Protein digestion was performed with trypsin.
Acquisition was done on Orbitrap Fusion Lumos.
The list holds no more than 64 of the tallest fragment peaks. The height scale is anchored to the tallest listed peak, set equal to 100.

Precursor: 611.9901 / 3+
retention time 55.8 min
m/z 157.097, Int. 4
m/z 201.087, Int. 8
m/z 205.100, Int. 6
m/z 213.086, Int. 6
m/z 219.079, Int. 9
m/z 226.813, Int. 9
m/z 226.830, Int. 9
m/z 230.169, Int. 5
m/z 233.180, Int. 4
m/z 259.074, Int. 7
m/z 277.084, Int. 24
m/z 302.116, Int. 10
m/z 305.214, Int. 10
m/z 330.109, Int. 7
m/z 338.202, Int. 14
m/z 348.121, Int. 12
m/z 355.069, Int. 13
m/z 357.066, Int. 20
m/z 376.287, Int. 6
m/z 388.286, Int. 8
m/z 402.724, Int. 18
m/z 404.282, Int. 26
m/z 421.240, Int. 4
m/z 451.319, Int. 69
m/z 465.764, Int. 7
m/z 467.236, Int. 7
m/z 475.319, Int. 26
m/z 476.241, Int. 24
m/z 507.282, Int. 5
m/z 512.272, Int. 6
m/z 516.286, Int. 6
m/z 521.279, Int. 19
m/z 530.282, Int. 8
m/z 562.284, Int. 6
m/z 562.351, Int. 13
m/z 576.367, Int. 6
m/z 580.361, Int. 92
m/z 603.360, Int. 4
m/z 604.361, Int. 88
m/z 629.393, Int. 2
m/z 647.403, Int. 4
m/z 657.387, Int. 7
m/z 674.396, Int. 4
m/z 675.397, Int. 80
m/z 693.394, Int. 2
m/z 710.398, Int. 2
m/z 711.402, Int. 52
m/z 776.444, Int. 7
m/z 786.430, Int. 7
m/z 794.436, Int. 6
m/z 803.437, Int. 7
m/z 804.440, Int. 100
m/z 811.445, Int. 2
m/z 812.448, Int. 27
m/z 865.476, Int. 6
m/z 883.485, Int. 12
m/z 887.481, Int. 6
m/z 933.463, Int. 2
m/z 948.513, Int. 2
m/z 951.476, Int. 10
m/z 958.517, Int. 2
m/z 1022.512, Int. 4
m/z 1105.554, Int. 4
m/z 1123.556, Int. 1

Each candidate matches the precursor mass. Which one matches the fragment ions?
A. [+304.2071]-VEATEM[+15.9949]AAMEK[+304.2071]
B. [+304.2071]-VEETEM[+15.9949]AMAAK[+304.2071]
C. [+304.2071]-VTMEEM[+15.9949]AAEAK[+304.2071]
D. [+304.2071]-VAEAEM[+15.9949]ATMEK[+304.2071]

Answer: D
The number of matched b and y ions is 6 for A, 2 for B, 2 for C and 13 for D.

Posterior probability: 99%
Assigned peaks: 201.087 (internal AE) | 219.079 (internal M[+15.9949]A) | 259.074 (internal EM[+15.9949]-H2O) | 277.084 (internal EM[+15.9949]) | 305.214 (whole tag) | 330.109 (internal AEM[+15.9949]-H2O) | 348.121 (internal AEM[+15.9949]) | 376.287 (a1) | 404.282 (b1) | 451.319 (y1) | 475.319 (b2) | 562.351 (y2-H2O) | 576.367 (a3) | 580.361 (y2) | 604.361 (b3) | 647.403 (a4) | 657.387 (b4-H2O) | 675.397 (b4) | 693.394 (y3-H2O) | 711.402 (y3) | 776.444 (a5) | 786.430 (b5-H2O) | 794.436 (y4-H2O) | 804.440 (b5) | 812.448 (y4) | 865.476 (y5-H2O) | 883.485 (y5) | 887.481 (b6-CH4SO) | 933.463 (b6-H2O) | 951.476 (b6) | 958.517 (b7-CH4SO) | 1022.512 (b7) | 1105.554 (b8-H2O) | 1123.556 (b8)